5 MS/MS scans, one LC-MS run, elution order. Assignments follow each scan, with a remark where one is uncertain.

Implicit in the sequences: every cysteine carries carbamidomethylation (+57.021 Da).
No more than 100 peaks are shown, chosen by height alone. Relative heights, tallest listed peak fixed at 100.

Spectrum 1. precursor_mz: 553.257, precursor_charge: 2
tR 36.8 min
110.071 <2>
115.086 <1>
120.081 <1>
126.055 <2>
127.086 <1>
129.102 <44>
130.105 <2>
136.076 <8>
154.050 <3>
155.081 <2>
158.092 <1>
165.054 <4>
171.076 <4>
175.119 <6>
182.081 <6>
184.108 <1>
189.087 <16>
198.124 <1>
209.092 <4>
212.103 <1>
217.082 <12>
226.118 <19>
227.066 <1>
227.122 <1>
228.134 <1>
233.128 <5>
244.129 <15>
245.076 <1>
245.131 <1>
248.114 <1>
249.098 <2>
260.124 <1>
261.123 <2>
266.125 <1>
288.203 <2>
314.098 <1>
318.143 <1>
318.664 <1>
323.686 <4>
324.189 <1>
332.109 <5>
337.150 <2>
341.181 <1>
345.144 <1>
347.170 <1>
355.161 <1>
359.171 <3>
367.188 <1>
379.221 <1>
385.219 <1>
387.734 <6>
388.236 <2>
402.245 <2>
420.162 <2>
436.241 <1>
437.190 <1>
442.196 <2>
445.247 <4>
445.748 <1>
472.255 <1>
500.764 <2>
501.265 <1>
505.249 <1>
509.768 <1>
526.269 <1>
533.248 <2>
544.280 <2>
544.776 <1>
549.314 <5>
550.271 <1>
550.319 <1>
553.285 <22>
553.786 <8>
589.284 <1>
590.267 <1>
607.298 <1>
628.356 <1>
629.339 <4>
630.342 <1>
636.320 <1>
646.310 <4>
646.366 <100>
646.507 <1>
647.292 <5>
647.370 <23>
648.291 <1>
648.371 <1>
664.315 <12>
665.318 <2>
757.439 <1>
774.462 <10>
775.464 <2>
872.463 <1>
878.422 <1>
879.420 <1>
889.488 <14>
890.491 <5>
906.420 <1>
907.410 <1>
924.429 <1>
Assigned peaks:
182.081 y1
345.144 y2
442.196 y3
266.125 b2
437.190 b4
550.271 b5
607.298 b6
664.315 b7
924.429 b9
248.114 b2-H2O
249.098 b2-NH3
420.162 b4-NH3
533.248 b5-NH3
589.284 b6-H2O
590.267 b6-NH3
646.310 b7-H2O
647.292 b7-NH3
906.420 b9-H2O
907.410 b9-NH3
636.320 a7
110.071 H immonium
136.076 Y immonium
648.291 b7-NH3 isotope
665.318 b7 isotope
Call: QHGNIGGPYY
How sure: probable
Modifications: none
Elemental formula: C50H68N14O15
Share of listed intensity explained: 13%
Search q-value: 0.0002

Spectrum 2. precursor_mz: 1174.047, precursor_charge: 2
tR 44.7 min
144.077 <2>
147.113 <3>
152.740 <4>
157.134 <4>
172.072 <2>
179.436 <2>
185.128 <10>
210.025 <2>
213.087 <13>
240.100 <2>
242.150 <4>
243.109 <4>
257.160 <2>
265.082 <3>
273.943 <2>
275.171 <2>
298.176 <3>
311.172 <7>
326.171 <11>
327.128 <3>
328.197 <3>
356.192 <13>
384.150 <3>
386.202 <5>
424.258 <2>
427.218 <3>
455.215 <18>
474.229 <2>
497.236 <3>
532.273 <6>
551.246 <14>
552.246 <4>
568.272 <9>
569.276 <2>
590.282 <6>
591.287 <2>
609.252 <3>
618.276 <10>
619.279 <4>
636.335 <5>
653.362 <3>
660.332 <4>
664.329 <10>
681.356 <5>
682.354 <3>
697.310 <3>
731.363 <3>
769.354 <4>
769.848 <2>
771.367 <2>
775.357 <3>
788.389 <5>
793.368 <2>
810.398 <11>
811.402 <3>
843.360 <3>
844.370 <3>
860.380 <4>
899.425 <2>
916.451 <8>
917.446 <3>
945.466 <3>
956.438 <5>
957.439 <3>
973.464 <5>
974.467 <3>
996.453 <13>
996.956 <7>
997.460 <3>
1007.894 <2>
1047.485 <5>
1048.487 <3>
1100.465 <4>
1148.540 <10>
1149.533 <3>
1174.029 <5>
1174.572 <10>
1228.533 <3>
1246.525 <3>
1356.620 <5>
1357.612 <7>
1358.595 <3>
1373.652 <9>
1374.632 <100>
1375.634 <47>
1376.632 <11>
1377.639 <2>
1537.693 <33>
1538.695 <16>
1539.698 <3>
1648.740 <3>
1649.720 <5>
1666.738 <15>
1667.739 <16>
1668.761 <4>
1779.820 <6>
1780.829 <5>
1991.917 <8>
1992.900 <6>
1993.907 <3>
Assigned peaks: nothing assigned
Call: none found

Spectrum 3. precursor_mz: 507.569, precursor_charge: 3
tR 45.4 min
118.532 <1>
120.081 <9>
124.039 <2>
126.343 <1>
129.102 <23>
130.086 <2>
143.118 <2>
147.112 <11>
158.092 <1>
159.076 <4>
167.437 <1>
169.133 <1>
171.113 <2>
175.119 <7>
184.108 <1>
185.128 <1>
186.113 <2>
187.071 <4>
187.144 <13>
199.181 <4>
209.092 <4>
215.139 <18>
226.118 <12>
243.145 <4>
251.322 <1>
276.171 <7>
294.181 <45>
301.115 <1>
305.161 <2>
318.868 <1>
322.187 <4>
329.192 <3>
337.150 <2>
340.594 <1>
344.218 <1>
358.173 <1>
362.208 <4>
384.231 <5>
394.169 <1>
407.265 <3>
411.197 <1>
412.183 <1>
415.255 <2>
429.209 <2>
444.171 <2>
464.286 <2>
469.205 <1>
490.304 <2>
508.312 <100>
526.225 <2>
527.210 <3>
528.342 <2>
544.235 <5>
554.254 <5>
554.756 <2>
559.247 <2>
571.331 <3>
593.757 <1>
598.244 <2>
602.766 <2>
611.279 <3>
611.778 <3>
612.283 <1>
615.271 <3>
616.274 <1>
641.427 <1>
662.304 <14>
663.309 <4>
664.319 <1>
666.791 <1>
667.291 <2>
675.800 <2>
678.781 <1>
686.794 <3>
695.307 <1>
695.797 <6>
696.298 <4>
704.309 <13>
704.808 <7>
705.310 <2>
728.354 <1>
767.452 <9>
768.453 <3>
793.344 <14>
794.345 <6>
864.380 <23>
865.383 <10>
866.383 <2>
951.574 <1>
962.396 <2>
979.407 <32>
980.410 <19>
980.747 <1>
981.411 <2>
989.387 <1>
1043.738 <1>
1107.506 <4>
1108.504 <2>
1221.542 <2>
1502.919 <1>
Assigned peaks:
175.119 y1
322.187 y2
662.304 y5
793.344 y6
864.380 y7
979.407 y8
1107.506 y9
554.254 y9 2+
1221.542 y10
611.279 y10 2+
675.800 y11 2+
704.309 y12 2+
171.113 b2
728.354 b7
158.092 y1-NH3
305.161 y2-NH3
602.766 y10-NH3 2+
666.791 y11-H2O 2+
667.291 y11-NH3 2+
695.307 y12-H2O 2+
695.797 y12-NH3 2+
143.118 a2
301.115 int GEN
358.173 int NKD
429.209 int GENK
120.081 F immonium
554.756 y9 2+ isotope
611.778 y10 2+ isotope
612.283 y10 2+ 2nd isotope
663.309 y5 isotope
696.298 y12-NH3 2+ isotope
704.808 y12 2+ isotope
705.310 y12 2+ 2nd isotope
794.345 y6 isotope
865.383 y7 isotope
866.383 y7 2nd isotope
980.410 y8 isotope
981.411 y8 2nd isotope
1108.504 y9 isotope
Call: IGENKDAMD[Dehydrated]GWFR
How sure: probable
Modifications: dehydration on D9
Elemental formula: C67H97N19O20S
Share of listed intensity explained: 39%
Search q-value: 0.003

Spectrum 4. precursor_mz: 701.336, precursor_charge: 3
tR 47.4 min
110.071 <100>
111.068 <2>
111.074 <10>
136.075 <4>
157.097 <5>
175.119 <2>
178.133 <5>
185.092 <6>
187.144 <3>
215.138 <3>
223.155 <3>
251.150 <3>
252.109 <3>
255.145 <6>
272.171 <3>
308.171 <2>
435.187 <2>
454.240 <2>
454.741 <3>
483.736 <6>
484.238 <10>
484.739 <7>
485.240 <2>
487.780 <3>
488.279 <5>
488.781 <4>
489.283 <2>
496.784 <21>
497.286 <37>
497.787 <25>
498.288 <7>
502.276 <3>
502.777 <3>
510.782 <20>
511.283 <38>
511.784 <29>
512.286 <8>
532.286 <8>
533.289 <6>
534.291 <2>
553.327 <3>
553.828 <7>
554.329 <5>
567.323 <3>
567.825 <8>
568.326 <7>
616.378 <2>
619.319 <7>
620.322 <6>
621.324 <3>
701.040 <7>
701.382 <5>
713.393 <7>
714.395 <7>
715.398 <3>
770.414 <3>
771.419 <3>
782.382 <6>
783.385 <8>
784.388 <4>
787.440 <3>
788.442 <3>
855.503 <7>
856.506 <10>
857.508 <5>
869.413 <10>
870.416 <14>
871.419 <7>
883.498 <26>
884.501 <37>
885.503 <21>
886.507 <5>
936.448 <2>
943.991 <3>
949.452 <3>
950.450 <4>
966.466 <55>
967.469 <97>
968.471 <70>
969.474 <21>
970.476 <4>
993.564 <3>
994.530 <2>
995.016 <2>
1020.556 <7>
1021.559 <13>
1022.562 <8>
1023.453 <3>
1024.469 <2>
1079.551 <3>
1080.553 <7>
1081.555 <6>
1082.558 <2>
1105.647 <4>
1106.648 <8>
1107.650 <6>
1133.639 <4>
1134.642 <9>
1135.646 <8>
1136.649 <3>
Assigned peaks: nothing assigned
Call: none found

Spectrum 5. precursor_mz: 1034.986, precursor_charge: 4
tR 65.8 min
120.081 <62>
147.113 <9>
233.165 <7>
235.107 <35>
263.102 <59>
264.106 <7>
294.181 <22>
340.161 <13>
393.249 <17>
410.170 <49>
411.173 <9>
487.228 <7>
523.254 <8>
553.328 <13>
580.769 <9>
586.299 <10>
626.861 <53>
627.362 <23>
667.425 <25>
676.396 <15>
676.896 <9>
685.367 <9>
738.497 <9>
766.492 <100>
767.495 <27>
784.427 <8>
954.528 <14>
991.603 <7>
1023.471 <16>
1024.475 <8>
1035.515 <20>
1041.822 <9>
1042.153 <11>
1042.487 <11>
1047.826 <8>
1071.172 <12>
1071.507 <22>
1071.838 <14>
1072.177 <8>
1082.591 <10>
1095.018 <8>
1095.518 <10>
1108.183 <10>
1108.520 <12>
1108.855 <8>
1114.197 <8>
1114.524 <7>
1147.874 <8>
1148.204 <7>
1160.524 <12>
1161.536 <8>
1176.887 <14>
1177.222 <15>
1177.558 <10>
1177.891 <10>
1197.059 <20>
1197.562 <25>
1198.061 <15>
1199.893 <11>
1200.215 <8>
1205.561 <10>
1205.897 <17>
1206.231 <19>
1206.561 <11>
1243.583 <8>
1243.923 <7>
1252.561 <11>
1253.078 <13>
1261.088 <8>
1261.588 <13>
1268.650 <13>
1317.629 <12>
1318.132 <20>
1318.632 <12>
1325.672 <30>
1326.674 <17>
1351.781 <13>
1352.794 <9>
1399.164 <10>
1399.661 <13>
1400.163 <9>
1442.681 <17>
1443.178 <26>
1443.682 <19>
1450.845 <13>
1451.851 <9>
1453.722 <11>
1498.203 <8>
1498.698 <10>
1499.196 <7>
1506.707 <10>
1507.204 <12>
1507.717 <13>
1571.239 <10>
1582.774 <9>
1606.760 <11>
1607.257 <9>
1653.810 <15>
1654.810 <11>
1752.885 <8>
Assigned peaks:
1023.471 y8
1160.524 y9
580.769 y9 2+
1095.018 y18 2+
1197.059 y20 2+
1261.088 y21 2+
1317.629 y22 2+
1399.164 y23 2+
1442.681 y24 2+
1506.707 y25 2+
1071.172 y27 3+
1205.561 y31 3+
263.102 b2
410.170 b3
523.254 b4
1498.203 y25-NH3 2+
235.107 a2
120.081 F immonium
264.106 b2 isotope
411.173 b3 isotope
1024.475 y8 isotope
1071.507 y27 3+ isotope
1071.838 y27 3+ 2nd isotope
1072.177 y27 3+ 3rd isotope
1095.518 y18 2+ isotope
1161.536 y9 isotope
1197.562 y20 2+ isotope
1198.061 y20 2+ 2nd isotope
1205.897 y31 3+ isotope
1206.231 y31 3+ 2nd isotope
1206.561 y31 3+ 3rd isotope
1261.588 y21 2+ isotope
1318.132 y22 2+ isotope
1318.632 y22 2+ 2nd isotope
1399.661 y23 2+ isotope
1400.163 y23 2+ 2nd isotope
1443.178 y24 2+ isotope
1443.682 y24 2+ 2nd isotope
1498.698 y25-NH3 2+ isotope
1499.196 y25-NH3 2+ 2nd isotope
1507.204 y25 2+ isotope
1507.717 y25 2+ 2nd isotope
Call: DFFLSSTQAQQSYLQGFSHNILETSFHSEFEEINR
How sure: secure
Modifications: none
Elemental formula: C185H266N48O61
Share of listed intensity explained: 46%
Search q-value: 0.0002

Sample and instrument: The study tests bulk oilseed protein isolates from rapeseed, cottonseed and soybean as cheap replacements for recombinant albumin in serum-free media for bovine muscle stem cells. The isolates were characterized by shotgun proteomics to relate their protein composition to their function in culture. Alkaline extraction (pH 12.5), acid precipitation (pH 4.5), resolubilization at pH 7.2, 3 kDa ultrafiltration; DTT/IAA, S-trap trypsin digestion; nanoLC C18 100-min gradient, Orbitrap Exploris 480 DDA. The peptides come from proteins digested with trypsin. Spectra were recorded on Orbitrap Exploris 480 using HCD fragmentation.